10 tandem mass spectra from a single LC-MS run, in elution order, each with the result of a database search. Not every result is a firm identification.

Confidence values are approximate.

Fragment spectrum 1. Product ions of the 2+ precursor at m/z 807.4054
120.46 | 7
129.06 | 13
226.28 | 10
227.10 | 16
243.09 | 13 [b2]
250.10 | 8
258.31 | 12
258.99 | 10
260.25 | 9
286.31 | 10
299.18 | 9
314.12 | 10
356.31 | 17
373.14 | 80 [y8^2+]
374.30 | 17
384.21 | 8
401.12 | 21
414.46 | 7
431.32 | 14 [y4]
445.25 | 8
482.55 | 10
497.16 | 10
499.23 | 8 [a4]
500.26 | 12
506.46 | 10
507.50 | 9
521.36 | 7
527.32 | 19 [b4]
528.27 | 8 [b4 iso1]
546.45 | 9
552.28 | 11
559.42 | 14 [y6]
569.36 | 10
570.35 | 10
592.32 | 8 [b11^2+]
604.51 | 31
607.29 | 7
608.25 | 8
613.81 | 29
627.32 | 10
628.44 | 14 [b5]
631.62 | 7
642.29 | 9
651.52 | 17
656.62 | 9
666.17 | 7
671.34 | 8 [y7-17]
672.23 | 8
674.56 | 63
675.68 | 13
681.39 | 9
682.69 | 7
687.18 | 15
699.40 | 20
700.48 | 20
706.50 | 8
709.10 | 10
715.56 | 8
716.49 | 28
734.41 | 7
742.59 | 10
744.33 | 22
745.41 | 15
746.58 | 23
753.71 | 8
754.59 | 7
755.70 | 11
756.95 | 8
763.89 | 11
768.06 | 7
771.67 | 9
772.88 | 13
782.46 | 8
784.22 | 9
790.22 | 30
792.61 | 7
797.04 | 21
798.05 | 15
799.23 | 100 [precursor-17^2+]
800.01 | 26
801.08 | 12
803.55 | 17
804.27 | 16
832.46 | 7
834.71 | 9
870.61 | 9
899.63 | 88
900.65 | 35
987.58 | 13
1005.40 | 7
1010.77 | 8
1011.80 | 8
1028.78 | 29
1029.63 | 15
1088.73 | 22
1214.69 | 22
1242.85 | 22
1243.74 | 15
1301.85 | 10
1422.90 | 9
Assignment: ELFHTLQGEGAQAGR
Match probability: 45%
Lower-ranked matches: other (prob. 55%)

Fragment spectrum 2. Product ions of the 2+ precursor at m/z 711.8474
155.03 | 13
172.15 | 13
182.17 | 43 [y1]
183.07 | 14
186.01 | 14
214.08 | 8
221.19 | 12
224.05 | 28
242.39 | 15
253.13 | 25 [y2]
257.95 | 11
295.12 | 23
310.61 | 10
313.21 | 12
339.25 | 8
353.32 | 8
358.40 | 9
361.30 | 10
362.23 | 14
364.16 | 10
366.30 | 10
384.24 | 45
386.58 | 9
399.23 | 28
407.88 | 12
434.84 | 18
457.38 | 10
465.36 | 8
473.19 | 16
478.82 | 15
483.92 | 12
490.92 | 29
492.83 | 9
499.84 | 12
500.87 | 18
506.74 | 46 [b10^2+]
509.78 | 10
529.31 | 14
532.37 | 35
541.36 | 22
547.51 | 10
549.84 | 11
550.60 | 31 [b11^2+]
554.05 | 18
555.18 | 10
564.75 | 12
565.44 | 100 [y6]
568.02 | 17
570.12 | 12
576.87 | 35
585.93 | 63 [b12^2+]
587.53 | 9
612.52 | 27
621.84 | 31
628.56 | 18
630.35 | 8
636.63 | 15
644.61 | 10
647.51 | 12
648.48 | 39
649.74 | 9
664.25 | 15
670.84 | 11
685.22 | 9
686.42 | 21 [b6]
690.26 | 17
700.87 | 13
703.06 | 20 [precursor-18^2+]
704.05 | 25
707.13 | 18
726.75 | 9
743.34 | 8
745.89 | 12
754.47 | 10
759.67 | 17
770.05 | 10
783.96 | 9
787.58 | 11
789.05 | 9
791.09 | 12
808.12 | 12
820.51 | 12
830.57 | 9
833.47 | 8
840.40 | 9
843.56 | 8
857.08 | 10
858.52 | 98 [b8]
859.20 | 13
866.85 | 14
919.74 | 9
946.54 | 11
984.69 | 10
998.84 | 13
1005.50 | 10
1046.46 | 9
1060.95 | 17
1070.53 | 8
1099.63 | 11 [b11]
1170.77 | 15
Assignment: VSDRDITAPGSAAY
Match probability: 80%
Lower-ranked matches: other (prob. 20%)

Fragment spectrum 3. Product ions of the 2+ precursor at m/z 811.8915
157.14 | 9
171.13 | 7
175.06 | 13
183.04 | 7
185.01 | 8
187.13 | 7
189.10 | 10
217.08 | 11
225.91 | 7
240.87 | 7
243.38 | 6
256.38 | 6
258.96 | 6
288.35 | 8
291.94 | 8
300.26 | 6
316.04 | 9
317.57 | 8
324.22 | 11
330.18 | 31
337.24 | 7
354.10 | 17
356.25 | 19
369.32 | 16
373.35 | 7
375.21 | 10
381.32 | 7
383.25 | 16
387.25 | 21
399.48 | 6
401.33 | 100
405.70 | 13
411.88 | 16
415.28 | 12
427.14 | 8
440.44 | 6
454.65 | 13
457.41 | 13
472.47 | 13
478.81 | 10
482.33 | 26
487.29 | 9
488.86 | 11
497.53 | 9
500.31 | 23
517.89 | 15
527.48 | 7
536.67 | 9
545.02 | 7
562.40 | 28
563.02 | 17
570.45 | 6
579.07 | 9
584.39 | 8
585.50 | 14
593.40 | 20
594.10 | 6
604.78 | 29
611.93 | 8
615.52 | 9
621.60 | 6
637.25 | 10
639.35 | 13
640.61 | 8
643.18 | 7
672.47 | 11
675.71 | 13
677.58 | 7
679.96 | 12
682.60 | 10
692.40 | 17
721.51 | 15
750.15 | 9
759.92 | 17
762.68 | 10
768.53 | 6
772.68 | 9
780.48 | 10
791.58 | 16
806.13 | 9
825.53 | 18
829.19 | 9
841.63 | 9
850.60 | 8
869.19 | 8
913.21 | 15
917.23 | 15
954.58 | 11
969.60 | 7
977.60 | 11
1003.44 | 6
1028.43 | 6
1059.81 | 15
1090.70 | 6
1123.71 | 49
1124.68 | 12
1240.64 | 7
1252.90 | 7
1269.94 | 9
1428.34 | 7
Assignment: none found

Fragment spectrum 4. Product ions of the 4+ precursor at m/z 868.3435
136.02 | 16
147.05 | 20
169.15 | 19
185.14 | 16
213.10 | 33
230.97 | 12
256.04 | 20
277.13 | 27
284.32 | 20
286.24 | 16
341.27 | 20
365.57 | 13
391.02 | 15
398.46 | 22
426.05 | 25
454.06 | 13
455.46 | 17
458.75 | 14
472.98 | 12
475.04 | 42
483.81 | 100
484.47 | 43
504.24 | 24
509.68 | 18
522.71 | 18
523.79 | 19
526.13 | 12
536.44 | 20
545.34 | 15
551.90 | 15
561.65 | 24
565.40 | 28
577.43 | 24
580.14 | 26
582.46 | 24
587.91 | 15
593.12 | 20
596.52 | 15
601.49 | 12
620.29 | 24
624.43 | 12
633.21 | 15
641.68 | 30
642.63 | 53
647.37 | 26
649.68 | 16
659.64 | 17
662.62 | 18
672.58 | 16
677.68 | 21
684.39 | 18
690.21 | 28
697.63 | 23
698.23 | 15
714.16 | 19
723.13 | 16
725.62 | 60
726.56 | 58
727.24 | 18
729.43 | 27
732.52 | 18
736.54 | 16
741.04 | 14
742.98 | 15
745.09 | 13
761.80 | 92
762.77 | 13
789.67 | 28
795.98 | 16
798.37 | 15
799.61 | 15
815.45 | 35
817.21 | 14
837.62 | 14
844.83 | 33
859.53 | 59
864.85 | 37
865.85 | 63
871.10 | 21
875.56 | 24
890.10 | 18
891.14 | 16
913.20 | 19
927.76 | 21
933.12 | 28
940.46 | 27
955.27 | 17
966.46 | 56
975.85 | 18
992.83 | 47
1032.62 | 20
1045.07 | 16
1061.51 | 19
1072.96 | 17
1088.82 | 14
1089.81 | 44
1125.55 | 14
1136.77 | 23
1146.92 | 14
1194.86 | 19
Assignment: no reliable match

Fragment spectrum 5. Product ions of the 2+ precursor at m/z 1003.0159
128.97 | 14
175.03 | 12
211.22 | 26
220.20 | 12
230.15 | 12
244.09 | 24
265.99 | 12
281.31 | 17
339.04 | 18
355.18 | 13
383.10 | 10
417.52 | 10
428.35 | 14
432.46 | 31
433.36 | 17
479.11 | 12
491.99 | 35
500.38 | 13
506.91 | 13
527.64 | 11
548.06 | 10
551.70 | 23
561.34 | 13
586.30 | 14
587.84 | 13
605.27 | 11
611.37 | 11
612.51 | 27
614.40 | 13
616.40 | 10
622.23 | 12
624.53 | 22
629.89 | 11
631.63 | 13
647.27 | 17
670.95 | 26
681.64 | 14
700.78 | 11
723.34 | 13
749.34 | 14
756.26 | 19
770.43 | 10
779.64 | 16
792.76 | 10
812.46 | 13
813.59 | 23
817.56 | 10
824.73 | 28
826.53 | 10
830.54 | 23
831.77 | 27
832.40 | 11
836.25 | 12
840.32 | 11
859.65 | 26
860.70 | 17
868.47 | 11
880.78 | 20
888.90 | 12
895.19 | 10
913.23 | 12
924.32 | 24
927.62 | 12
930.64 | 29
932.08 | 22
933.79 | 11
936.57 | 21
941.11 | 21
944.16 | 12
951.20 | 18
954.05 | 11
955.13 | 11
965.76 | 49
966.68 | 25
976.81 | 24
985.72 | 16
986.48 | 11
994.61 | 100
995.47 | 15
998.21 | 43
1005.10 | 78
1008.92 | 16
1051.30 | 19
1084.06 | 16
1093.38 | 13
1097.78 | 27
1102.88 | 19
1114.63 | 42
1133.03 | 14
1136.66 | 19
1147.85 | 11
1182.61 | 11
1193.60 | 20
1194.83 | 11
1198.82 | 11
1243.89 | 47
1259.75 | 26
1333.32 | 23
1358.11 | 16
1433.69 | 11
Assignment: no peptide assigned

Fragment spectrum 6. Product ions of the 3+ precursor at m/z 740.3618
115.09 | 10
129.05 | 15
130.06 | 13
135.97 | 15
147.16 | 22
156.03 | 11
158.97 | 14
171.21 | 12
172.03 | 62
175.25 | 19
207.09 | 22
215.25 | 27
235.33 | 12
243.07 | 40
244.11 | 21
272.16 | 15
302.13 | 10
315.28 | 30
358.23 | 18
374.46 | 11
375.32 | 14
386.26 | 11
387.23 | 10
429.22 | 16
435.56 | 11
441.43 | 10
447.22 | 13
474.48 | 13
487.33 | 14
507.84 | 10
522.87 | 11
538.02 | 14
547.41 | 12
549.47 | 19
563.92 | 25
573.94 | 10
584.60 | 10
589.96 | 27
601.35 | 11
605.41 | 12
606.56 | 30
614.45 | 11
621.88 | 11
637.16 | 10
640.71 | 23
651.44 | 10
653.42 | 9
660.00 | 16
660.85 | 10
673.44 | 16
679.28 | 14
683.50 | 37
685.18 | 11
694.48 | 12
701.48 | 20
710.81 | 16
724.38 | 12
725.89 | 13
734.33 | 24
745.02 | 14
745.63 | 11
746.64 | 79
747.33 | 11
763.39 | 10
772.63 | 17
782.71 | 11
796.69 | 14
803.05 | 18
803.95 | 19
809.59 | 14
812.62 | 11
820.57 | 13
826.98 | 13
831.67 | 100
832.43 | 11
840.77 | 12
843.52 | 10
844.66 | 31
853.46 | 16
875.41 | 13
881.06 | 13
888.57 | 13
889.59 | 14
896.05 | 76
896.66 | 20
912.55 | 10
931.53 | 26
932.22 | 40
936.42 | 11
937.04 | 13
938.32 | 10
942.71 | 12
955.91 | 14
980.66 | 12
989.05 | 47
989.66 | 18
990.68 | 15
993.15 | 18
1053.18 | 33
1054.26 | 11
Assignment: not identified

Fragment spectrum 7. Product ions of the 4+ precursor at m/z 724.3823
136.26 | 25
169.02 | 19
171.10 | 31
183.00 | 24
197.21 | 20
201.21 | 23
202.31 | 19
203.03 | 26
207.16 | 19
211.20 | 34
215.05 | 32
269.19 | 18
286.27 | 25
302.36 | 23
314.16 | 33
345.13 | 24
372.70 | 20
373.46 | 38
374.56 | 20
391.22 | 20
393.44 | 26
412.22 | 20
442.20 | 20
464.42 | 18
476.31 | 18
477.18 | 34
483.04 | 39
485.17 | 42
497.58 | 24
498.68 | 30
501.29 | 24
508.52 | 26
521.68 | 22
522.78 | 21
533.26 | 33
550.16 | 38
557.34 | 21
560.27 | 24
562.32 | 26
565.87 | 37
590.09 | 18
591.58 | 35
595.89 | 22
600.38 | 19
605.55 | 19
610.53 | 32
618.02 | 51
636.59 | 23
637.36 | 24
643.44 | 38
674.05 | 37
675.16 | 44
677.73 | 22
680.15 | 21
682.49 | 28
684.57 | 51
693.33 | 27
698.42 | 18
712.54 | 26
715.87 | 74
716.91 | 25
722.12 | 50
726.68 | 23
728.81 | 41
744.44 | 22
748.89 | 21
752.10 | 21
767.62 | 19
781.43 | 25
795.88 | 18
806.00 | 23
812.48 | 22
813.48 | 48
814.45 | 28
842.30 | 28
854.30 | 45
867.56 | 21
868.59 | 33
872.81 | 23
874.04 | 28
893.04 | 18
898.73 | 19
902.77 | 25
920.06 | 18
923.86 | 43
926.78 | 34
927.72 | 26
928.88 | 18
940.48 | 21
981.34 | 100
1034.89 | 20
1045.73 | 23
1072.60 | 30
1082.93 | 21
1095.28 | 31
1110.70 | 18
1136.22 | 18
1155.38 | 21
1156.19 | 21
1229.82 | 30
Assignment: unidentified

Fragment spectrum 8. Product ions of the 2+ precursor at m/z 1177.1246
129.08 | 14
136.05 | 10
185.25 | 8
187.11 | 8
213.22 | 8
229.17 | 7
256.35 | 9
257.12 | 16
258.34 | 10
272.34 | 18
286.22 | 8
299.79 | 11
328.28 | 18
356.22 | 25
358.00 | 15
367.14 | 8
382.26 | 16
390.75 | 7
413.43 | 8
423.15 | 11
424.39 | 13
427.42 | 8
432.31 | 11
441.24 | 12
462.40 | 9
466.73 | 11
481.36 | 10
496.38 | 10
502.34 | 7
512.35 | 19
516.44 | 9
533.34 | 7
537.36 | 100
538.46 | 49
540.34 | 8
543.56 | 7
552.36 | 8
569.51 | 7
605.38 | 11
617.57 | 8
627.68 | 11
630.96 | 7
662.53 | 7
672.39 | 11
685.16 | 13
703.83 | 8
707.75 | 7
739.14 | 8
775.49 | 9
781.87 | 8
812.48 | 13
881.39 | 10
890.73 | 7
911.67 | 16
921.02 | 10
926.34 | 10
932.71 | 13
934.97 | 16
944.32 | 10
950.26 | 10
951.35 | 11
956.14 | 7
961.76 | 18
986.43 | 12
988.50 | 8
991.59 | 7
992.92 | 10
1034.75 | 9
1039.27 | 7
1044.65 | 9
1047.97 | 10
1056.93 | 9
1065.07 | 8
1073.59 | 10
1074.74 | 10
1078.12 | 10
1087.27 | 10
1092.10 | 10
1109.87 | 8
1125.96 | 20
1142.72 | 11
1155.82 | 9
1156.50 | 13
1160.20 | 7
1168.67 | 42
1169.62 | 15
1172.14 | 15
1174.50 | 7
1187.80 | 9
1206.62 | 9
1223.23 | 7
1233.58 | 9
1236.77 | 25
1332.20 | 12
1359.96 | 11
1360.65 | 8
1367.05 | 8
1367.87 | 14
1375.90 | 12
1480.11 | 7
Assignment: unknown

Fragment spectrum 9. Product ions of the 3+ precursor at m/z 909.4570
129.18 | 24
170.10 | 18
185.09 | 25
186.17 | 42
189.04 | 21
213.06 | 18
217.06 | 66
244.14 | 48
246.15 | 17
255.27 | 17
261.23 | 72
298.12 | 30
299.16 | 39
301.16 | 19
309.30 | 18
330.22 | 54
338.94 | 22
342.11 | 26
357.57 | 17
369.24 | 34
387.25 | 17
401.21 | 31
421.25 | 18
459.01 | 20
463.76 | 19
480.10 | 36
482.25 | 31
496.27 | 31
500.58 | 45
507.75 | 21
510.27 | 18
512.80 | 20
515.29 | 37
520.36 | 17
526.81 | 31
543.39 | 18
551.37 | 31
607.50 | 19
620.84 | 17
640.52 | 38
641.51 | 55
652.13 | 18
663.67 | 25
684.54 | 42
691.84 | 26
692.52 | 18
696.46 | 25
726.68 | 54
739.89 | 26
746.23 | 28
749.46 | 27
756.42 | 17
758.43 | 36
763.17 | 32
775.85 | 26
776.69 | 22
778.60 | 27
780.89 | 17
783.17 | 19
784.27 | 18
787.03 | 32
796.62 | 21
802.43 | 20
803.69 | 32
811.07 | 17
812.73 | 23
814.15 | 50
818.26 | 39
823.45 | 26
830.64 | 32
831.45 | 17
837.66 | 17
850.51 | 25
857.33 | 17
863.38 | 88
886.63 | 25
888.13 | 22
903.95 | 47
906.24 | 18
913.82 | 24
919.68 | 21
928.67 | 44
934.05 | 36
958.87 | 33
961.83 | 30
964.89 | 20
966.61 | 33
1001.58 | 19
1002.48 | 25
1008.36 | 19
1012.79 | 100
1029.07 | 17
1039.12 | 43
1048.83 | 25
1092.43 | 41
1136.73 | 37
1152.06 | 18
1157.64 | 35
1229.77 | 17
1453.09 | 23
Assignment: no peptide assigned

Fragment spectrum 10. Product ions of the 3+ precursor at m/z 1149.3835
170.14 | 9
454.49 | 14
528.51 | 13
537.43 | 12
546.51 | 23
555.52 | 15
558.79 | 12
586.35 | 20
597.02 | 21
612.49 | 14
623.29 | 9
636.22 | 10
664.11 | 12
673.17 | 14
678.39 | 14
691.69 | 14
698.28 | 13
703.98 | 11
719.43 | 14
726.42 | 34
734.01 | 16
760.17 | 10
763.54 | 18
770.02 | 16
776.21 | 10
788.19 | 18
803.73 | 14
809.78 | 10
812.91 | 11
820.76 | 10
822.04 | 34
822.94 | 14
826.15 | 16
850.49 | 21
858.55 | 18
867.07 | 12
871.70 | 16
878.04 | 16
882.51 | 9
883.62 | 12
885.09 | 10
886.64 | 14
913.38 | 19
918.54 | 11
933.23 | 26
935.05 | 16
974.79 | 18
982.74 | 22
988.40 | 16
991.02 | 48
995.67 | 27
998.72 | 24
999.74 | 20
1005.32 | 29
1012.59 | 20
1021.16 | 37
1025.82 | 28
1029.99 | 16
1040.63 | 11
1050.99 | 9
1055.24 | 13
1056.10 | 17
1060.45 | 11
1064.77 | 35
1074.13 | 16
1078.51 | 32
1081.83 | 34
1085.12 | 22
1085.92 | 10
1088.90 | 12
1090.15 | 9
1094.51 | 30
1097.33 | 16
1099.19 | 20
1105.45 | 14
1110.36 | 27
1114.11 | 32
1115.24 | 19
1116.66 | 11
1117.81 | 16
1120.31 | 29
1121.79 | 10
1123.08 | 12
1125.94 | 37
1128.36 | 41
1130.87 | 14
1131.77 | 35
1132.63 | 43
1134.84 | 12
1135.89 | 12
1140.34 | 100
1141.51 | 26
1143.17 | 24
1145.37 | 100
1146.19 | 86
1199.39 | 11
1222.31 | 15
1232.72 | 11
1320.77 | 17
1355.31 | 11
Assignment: unknown

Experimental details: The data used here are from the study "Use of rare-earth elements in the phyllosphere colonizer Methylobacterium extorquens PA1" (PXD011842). Organism(s): Methylorubrum extorquens PA1. Sample details: strain: PA1; material: bacterial cells. The proteins underwent trypsin digestion. Mass spectrometer Orbitrap Fusion, fragmentation HCD. Expect fragment mass errors of up to 0.5 m/z.